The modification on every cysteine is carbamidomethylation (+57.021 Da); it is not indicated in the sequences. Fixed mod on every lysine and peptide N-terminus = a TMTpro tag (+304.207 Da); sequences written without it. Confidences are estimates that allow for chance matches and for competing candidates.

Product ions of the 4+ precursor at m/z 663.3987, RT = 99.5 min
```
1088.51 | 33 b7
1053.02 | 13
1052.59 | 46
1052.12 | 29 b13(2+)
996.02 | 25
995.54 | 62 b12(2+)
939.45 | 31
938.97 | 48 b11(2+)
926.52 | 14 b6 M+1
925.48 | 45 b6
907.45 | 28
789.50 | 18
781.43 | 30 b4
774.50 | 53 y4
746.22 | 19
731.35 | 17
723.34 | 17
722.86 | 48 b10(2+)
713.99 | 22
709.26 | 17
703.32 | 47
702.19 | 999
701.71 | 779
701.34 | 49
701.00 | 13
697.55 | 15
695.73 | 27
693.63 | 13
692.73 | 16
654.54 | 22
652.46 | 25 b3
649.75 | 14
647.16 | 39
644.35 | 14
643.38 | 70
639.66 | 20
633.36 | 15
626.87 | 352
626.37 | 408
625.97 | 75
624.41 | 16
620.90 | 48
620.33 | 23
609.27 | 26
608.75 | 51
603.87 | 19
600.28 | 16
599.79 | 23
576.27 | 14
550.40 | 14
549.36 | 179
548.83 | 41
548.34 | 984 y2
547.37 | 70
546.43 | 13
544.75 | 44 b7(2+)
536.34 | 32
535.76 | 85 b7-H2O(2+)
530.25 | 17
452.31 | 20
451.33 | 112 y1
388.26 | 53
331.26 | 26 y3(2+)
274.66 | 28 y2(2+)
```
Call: FSIEGSYQLDKILPK - 99%
Mods: only the fixed ones
Monoisotopic mass: 2649.5563 Da
Mass error: +3.5 ppm
Matched intensity: 30%
Backbone bonds with an ion: 9 of 14
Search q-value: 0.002
Order taken from the database: F1-I3, G5-S6, Q8-D10

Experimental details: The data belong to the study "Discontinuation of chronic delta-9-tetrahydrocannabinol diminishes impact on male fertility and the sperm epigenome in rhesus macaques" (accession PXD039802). The sample analysed here came from Macaca mulatta. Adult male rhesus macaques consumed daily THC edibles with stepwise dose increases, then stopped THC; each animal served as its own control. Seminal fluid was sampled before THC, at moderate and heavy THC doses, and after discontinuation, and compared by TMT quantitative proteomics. The proteins underwent trypsin digestion. Tandem mass spectra were obtained on Orbitrap Fusion. MS2 resolution: low (0.5 m/z tolerance).